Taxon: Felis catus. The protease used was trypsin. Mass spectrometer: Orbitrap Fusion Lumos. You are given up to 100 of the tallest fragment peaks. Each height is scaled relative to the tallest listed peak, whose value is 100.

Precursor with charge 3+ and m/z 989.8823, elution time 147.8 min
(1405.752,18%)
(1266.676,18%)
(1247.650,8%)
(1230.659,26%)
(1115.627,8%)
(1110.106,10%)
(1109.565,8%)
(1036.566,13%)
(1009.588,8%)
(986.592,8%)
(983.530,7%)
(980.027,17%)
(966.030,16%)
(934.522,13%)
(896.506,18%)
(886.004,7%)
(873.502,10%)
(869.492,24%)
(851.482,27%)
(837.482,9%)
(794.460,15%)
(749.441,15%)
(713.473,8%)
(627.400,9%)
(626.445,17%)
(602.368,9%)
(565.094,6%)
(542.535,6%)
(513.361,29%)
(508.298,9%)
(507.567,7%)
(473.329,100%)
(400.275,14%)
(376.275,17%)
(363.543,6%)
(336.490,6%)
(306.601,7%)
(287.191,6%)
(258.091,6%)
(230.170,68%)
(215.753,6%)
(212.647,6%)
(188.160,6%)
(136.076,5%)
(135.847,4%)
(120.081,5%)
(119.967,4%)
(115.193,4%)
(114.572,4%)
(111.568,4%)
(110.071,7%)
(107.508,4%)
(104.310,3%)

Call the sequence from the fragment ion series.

The precursor sits at m/z 989.8823 with charge 3+, so the neutral mass is 2966.625 Da.

We read the y series from the C-terminus, starting from water plus a proton (19.018):
y1 376.275: +357.257 = K(+229.16)
y2 473.329: +97.054 = P
y3 602.368: +129.039 = E
y4 749.441: +147.073 = F
y5 896.506: +147.065 = F
y6 1009.588: +113.082 = L/I
y8 1266.676: +257.088 = perhaps C(+57.02) + P, or E + Q (order unknown)
Whole peptide (MH+) minus the last y ion: 1700.96 = a stretch that the mass alone does not identify

In the b series, reading runs from the N-terminus and begins at a proton (1.007):
b1 287.191: +286.184 = G with the terminal +229.16
b2 400.275: +113.084 = L/I
b3 513.361: +113.086 = L/I
b4 626.445: +113.084 = L/I
b5 713.473: +87.028 = S
b6 873.502: +160.029 = C(+57.02)
b7 986.592: +113.090 = L/I
b8 1115.627: +129.035 = E
b9 1230.659: +115.032 = D

The complement of y 1266.676 lies 471.30 from b 1230.659: perhaps K(+229.16) + N (order unknown)

These singly charged ions give only part of the sequence: (tmt)-GLLLSC(cam)LED{471.30}{257.088}LFFEPK(tmt). I and L are not distinguished.

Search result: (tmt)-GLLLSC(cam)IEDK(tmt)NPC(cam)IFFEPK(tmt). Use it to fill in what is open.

471.30 Da is K(tmt)N, whose residues add up to 471.301.
257.088 Da is PC(cam), whose residues add up to 257.083.
Peptide mass: 2966.622 Da (calculated).

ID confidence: 99%
Peak assignments: 120.08 is imm F, 230.17 is tag ion, 258.09 is internal PC(cam), 287.19 is b(1), 376.28 is y(1), 400.28 is b(2), 473.33 is y(2), 513.36 is b(3), 602.37 is y(3), 626.45 is b(4), 713.47 is b(5), 749.44 is y(4), 794.46 is b(10)²⁺, 851.48 is b(11)²⁺, 869.49 is y(10)²⁺, 873.50 is b(6), 896.51 is y(5), 980.03 is b(13)²⁺, 986.59 is b(7), 1009.59 is y(6), 1036.57 is b(14)²⁺, 1110.11 is b(15)²⁺, 1115.63 is b(8), 1230.66 is b(9), 1266.68 is y(8)